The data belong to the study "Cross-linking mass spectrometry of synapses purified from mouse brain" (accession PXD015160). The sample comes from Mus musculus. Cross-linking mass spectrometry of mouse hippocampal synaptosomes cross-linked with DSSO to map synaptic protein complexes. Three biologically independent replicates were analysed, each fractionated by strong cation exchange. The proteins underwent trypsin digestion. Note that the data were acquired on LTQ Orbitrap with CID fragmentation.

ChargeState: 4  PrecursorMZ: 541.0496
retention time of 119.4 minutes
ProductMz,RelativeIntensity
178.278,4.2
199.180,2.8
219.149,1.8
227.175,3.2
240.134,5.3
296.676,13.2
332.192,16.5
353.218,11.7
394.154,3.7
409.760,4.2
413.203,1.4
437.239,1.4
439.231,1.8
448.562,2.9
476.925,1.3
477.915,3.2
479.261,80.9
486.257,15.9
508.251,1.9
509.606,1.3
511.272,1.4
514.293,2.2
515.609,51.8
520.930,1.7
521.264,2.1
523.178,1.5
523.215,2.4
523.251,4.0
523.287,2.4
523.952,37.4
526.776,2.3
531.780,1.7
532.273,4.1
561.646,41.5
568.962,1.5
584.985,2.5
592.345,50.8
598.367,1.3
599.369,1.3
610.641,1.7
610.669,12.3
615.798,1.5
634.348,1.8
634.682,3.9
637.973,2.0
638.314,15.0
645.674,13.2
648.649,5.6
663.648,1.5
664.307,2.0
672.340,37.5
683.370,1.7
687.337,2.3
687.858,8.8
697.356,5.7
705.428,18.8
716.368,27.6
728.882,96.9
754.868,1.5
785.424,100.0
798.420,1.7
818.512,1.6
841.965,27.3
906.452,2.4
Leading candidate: IINDREM[Oxidation]RDAIILIFANK
How sure: 99%
Backbone bonds with an ion: 9 of 17
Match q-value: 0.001
From protein: ADP-ribosylation factor 6 (Arf6, P62331)
Species: Mus musculus
Stretches of unproven order: N3-A10, N17-K18
Annotated peaks: b13++ (785.424); b12++ (728.882); y4 (479.261); y5 (592.345); b14+++ (561.646); b11++ (672.340); b13+++ (523.952); b14++ (841.965); y6 (705.428); y3 (332.192); b12+++ (486.257); y5++ (296.676); y16+++ (645.674); b15+++ (610.669); y6++ (353.218); y4++ (240.134); y7++ (409.760); b16+++ isotope (634.682); b2 (227.175); b11+++ (448.562); a2 (199.180); b16+++ (634.348); y17+++ (683.370); y7 (818.512); b10++ (615.798)